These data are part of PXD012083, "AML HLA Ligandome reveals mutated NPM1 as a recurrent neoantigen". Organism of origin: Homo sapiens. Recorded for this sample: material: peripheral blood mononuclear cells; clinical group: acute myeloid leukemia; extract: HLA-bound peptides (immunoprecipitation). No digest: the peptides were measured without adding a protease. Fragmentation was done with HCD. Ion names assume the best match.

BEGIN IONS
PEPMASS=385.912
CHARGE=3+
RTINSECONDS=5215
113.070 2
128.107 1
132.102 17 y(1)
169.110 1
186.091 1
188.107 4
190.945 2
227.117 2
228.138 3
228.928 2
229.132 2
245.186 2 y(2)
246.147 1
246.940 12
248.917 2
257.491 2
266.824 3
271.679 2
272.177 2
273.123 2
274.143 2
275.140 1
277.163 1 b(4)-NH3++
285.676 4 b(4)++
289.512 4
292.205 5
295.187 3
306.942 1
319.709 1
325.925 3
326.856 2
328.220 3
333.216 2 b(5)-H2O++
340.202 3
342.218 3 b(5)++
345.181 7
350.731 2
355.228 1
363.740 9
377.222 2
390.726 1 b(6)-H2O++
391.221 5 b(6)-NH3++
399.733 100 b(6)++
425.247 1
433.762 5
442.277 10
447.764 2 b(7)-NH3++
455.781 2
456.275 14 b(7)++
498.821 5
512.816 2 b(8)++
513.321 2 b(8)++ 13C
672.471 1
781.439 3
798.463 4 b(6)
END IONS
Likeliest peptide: RRKEIDLLL
Confidence: almost certain, 99%
Matched intensity: 56%; Cleavages seen: 5 of 8; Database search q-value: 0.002; Protein's organism: Homo sapiens; Observed mass: 1154.714 Da